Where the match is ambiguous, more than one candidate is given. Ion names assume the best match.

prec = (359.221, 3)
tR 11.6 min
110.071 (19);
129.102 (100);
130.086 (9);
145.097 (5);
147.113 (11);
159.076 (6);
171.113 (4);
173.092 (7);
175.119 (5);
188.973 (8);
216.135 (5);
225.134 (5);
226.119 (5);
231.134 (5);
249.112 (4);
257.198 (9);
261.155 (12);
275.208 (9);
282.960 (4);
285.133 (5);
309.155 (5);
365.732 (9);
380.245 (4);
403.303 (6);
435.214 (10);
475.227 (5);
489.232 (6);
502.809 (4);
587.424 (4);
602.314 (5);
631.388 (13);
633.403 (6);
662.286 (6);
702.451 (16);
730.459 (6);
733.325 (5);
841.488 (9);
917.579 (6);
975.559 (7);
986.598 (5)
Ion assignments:
* 147.113 = y1 +K
* 275.208 = y2 +K
* 403.303 = y3 +K
* 587.424 = y5 +AI
* 702.451 = y6 +D
* 917.579 = y8 +SK
* 502.809 = y9++ +S
* 159.076 = b2 +AS
* 489.232 = b5 +SKD
* 129.102 = y1-H2O
* 130.086 = y1-NH3
* 257.198 = y2-H2O
* 986.598 = y9-H2O
Best candidate: ASSKDAIKKK
ID confidence: almost certain
Modified residues: none; Formula: C46H86N14O15; Calculated monoisotopic mass: 1074.6397 Da; Measured neutral mass: 1074.641 Da; Stretches of unproven order: S3-K4, A6-I7

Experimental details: organism=Homo sapiens. Experimental condition: material: lung tumor tissue; clinical group: non-small cell lung carcinoma; extract: MHC class I immunoprecipitation (W6/32), eluted peptides. The peptides were analyzed without enzymatic digestion. The instrument used was orbitrap.